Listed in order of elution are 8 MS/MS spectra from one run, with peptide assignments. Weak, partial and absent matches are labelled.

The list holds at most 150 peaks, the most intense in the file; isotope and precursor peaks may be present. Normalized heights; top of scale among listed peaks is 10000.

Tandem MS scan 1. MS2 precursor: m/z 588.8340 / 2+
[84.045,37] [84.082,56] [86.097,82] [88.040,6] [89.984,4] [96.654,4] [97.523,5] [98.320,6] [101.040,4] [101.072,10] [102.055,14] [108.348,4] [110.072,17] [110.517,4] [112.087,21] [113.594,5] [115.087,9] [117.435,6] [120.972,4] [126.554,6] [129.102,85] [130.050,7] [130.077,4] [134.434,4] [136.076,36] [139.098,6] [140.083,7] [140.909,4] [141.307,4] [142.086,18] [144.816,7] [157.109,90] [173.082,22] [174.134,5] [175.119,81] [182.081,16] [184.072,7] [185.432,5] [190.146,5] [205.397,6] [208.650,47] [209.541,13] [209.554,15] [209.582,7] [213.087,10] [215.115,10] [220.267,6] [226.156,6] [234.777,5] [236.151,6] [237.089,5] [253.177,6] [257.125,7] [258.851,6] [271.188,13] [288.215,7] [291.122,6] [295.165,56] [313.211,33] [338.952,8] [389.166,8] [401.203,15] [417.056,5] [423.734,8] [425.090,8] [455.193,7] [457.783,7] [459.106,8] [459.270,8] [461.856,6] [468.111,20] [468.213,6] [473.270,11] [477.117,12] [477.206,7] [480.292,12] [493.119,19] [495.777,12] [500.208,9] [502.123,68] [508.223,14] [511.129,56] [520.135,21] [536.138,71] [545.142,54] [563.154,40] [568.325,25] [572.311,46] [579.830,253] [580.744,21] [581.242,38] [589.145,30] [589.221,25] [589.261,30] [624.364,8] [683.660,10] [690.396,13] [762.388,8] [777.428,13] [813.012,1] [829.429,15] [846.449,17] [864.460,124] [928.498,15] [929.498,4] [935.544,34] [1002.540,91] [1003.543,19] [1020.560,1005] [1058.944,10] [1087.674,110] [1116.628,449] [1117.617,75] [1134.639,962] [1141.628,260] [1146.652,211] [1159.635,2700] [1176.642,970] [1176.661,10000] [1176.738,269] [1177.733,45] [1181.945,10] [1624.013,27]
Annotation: 175.119 y1, 690.396 y6, 777.428 y7, 864.460 y8, 1020.560 y9, 313.211 b2, 846.449 b7, 423.734 b7(2+), 473.270 b8(2+), 1002.540 b9, 157.109 y1-18, 215.115 y2-17, 829.429 b7-17, 928.498 b8-17, 579.830 precursor-18(2+), 1176.661 precursor, 112.087 R-17 immonium, 136.076 Y immonium, 929.498 b8-17 iso1, 1003.543 b9 iso1
Leading candidate: RRSSPVYVGR
Match confidence: 0.60
Other possibilities: another sequence or form (confidence 0.40)

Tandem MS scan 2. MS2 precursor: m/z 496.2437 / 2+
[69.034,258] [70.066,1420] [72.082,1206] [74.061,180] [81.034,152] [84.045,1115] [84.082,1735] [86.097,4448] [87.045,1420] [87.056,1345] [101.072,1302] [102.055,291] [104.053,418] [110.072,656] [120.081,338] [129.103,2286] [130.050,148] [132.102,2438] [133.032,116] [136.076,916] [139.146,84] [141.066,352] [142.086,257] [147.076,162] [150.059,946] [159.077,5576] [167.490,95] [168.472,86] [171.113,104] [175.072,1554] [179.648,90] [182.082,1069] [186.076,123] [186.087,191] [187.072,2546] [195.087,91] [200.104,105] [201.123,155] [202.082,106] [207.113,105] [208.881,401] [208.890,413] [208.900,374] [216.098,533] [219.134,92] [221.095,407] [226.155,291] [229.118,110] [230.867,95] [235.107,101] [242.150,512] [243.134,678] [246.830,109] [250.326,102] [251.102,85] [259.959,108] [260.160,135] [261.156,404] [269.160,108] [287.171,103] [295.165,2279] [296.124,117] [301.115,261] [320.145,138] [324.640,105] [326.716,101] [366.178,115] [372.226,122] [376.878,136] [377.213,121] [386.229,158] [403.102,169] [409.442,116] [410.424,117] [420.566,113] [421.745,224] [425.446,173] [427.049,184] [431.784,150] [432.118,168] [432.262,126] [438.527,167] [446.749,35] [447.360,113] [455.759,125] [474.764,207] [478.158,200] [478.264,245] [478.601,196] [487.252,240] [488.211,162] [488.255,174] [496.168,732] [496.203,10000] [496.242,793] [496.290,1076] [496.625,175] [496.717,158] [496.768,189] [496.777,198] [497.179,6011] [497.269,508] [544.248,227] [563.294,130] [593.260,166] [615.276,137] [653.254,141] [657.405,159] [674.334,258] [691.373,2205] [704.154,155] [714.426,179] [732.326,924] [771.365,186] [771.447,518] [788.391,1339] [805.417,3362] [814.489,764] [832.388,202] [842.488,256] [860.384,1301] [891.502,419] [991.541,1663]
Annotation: 132.102 y1, 260.160 y2, 691.373 y6, 805.417 y7, 187.072 b2, 301.115 b3, 544.248 b5, 732.326 b7, 860.384 b8, 242.150 y2-18, 243.134 y2-17, 788.391 y7-17, 159.077 a2, 832.388 a8, 496.242 precursor(2+), 186.087 int. AN, 202.082 int. NS, 216.098 int. SQ, 74.061 T immonium, 84.045 Q-17 immonium, 86.097 L/I immonium, 87.056 N immonium, 101.072 Q immonium
Leading candidate: DANSRTSQL
Match confidence: 0.98
Protein match: Mitogen-activated protein kinase kinase kinase 1 (MAP3K1, Q13233)

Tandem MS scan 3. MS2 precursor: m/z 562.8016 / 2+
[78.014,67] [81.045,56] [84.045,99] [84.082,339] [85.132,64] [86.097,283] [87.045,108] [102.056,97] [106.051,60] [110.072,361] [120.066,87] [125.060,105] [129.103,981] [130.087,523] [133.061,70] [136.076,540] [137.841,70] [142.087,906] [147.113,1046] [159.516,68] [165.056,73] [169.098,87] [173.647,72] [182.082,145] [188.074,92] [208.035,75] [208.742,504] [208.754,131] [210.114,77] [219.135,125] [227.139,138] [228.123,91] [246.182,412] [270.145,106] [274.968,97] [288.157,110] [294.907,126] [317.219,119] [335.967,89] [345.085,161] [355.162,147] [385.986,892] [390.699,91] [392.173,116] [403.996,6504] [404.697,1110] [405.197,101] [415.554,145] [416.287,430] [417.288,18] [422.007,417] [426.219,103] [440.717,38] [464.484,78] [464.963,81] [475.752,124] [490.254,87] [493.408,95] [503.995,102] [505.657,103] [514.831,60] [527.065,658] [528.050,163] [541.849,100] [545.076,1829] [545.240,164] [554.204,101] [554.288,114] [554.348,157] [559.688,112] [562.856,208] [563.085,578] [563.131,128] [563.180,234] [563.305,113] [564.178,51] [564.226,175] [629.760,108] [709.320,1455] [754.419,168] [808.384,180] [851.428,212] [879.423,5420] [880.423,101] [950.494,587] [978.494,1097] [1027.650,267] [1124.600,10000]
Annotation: 147.113 y1, 246.182 y2, 317.219 y3, 416.287 y4, 709.320 b6, 355.162 b6(2+), 808.384 b7, 404.697 b7(2+), 879.423 b8, 978.494 b9, 129.103 y1-18, 130.087 y1-17, 851.428 a8, 950.494 a9, 554.288 precursor-17(2+), 1124.600 precursor, 84.082 K-17 immonium, 110.072 H immonium, 405.197 b7(2+) iso1, 417.288 y4 iso1, 880.423 b8 iso1
Leading candidate: GRWHGDVAVK
Match confidence: 0.90
Protein match: Serine/threonine-protein kinase A-Raf (ARAF, P10398)

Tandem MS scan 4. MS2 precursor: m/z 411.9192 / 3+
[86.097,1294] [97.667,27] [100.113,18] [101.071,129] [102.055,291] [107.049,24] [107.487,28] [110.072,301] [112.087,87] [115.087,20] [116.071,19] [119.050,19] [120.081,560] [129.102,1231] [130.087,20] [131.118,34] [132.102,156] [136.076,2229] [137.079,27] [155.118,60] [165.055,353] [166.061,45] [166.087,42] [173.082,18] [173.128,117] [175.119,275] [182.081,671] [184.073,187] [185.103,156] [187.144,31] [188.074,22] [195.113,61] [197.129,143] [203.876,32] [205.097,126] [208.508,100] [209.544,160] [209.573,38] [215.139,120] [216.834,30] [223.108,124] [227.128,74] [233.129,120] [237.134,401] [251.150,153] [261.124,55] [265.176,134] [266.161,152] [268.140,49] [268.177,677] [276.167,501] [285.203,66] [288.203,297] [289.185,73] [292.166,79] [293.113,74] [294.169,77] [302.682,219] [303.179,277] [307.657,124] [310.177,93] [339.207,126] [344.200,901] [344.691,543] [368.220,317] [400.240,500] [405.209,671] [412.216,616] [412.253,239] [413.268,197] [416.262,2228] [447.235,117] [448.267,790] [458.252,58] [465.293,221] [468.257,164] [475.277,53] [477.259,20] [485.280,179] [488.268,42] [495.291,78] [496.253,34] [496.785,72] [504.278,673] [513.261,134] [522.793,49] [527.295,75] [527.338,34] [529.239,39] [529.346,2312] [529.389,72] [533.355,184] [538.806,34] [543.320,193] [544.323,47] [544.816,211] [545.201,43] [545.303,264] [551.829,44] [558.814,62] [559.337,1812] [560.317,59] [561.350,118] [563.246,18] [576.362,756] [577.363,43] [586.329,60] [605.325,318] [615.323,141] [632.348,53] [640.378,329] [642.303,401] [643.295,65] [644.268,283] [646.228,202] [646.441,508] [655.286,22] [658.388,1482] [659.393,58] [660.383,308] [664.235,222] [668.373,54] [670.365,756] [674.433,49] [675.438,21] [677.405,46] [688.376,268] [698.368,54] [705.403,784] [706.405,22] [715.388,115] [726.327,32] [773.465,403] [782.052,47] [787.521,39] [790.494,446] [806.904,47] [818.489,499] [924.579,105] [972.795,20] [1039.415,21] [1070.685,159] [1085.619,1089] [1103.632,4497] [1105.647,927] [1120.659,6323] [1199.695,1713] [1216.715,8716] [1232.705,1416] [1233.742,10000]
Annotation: 132.102 y1, 288.203 y2, 416.262 y3, 529.346 y4, 265.176 y4(2+), 658.388 y5, 475.277 y7(2+), 1105.647 y8, 285.203 b2, 448.267 b3, 576.362 b4, 705.403 b5, 818.489 b6, 551.829 b8(2+), 640.378 y5-18, 544.816 y8-17(2+), 268.177 b2-17, 559.337 b4-17, 688.376 b5-17, 344.200 b5-18(2+), 344.691 b5-17(2+), 1085.619 b8-17, 543.320 b8-17(2+), 677.405 a5, 790.494 a6, 1233.742 precursor, 527.295 int. ELQR, 86.097 L/I immonium, 101.071 Q immonium, 102.055 E immonium, 112.087 R-17 immonium, 136.076 Y immonium, 137.079 Y immonium iso1, 577.363 b4 iso1, 659.393 y5 iso1, 706.405 b5 iso1
Leading candidate: KRYKELQRL
Match confidence: 0.99
Protein match: Asporin (ASPN, Q9BXN1)

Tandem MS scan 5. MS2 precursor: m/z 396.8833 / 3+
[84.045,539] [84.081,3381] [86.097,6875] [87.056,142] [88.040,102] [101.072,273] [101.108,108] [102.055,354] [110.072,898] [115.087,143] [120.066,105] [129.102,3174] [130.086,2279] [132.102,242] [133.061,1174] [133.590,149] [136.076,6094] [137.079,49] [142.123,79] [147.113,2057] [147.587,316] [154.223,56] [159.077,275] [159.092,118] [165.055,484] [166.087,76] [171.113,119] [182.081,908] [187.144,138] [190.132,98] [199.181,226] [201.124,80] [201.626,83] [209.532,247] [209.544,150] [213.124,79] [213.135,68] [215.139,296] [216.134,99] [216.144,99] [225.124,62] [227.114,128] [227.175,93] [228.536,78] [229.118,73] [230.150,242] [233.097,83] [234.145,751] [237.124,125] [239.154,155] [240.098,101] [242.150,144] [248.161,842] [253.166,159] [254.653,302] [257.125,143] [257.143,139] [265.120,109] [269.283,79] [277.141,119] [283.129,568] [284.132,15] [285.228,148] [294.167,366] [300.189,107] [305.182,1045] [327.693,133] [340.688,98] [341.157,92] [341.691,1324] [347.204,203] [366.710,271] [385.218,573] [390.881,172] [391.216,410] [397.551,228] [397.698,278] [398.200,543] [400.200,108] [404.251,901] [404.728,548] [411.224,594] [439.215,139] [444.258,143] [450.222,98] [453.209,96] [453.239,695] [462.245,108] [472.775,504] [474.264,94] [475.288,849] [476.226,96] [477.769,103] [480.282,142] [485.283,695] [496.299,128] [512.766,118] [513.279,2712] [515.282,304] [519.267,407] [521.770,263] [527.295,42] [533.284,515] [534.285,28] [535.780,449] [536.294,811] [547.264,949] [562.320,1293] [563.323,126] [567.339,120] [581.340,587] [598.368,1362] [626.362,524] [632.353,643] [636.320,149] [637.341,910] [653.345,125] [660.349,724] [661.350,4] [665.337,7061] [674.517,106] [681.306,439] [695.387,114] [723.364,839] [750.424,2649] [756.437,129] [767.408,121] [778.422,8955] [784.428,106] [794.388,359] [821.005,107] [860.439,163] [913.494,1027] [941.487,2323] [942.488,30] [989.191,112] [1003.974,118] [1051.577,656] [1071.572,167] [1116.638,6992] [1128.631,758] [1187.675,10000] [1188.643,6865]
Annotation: 147.113 y1, 248.161 y2, 411.224 y3, 653.345 y5, 1051.577 y8, 294.167 b2, 147.587 b2(2+), 536.294 b4, 665.337 b5, 778.422 b6, 941.487 b7, 521.770 b8(2+), 129.102 y1-18, 130.086 y1-17, 230.150 y2-18, 636.320 y5-17, 277.141 b2-17, 519.267 b4-17, 462.245 b7-18(2+), 512.766 b8-18(2+), 637.341 a5, 750.424 a6, 913.494 a7, 390.881 precursor-18(3+), 1188.643 precursor, 84.045 E-18 immonium, 84.081 K-17 immonium, 86.097 L/I immonium, 101.108 K immonium, 102.055 E immonium, 110.072 H immonium, 136.076 Y immonium, 137.079 Y immonium iso1, 942.488 b7 iso1
Leading candidate: HRLEELYTK
Match confidence: 0.99
Protein match: 26S proteasome non-ATPase regulatory subunit 13 (PSMD13, Q9UNM6)
Looks chimeric with: IRDQLSAVASK/3 at m/z 396.56, with 234.145 y2, 305.182 y3, 385.218 b3, 404.251 y4, 475.288 y5, 513.279 b4, 562.320 y6, 626.362 b5, 784.428 b7

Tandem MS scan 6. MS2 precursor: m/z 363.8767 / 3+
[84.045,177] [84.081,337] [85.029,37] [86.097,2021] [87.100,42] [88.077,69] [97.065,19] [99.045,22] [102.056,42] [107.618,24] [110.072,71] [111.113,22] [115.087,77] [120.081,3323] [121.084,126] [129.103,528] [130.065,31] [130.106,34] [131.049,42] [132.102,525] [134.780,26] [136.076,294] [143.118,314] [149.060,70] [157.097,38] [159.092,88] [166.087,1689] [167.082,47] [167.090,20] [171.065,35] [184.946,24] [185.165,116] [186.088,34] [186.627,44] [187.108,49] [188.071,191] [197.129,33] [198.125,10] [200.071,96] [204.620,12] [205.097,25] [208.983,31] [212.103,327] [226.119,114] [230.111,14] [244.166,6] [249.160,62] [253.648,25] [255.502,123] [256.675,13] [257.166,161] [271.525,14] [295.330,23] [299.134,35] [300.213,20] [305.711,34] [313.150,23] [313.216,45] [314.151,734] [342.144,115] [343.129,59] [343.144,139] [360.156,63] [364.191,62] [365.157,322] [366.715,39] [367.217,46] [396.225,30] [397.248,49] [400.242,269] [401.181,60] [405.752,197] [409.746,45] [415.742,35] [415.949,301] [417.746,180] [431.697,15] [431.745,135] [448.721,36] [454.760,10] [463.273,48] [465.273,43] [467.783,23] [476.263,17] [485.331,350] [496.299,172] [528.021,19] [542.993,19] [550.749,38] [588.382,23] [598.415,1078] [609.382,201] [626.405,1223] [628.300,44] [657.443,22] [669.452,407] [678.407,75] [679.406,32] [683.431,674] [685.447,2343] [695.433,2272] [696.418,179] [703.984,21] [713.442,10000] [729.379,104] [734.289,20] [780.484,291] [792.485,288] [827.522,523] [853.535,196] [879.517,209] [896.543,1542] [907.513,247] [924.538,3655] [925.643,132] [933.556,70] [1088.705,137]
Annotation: 166.087 y1, 400.242 b3, 257.166 b4(2+), 626.405 b5, 713.442 b6, 405.752 b7(2+), 924.538 b8, 360.156 y3-17, 496.299 b4-17, 609.382 b5-17, 695.433 b6-18, 696.418 b6-17, 792.485 b7-18, 907.513 b8-17, 598.415 a5, 685.447 a6, 896.543 a8, 212.103 int. PN, 299.134 int. SPN, 86.097 L/I immonium, 120.081 F immonium, 87.100 L/I immonium iso1, 121.084 F immonium iso1, 167.090 y1 iso1
Leading candidate: RRSIISPNF
Match confidence: 0.99

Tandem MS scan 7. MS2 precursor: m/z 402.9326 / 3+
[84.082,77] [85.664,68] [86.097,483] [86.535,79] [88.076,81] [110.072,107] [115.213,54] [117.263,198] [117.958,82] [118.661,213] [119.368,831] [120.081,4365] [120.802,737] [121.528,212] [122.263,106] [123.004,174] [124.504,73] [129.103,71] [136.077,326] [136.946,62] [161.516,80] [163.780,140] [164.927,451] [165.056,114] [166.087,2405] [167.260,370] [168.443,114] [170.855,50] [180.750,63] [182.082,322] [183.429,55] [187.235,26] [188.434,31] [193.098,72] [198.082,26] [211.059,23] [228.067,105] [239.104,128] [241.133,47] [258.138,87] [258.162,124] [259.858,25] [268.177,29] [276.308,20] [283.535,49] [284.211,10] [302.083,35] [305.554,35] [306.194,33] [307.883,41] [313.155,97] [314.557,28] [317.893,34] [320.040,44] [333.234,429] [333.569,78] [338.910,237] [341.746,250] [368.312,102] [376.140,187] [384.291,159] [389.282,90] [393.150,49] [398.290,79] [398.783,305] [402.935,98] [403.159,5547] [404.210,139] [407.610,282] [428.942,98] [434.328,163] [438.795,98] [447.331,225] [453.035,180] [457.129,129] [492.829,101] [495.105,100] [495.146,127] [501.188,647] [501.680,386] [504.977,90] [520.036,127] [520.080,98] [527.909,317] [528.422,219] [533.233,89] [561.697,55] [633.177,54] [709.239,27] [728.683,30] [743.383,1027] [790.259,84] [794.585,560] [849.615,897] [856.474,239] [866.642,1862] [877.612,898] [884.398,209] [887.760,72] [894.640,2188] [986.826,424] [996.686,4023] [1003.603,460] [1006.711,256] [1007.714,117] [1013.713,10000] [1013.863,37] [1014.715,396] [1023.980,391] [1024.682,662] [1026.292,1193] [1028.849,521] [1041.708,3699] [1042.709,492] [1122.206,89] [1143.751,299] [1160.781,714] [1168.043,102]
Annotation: 166.087 y1, 313.155 y2, 398.290 b3, 341.746 b5(2+), 894.640 b7, 1041.708 b8, 268.177 b2-17, 333.234 b5-17(2+), 389.282 b6-18(2+), 877.612 b7-17, 1024.682 b8-17, 866.642 a7, 1013.713 a8, 402.935 precursor(3+), 84.082 K-17 immonium, 86.097 L/I immonium, 120.081 F immonium, 1014.715 a8 iso1, 1042.709 b8 iso1
Leading candidate: KRLKRIVFF
Match confidence: 0.90
Protein match: Repressor of RNA polymerase III transcription MAF1 homolog (MAF1, Q9H063)

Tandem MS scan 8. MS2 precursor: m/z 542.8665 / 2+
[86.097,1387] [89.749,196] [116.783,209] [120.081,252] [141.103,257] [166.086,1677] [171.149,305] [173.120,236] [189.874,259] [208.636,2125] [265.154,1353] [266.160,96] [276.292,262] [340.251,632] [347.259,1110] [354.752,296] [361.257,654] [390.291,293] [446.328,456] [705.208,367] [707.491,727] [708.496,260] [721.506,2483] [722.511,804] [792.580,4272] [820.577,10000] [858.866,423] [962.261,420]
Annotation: 166.086 y1, 265.154 y2, 721.506 b6, 361.257 b6(2+), 820.577 b7, 792.580 a7, 86.097 L/I immonium, 120.081 F immonium, 266.160 y2 iso1, 722.511 b6 iso1
Leading candidate: KRLPLLVVF
Match confidence: 0.90
Protein match: Adhesion G protein-coupled receptor L4 (ADGRL4, Q9HBW9)

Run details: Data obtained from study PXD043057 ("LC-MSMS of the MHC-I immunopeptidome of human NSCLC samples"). Source species: Homo sapiens. Sample details: material: lung tumor tissue; clinical group: non-small cell lung carcinoma; extract: MHC class I immunoprecipitation (W6/32), eluted peptides. No enzymatic digestion preceded the measurement of these peptides. What were the spectra measured on? orbitrap.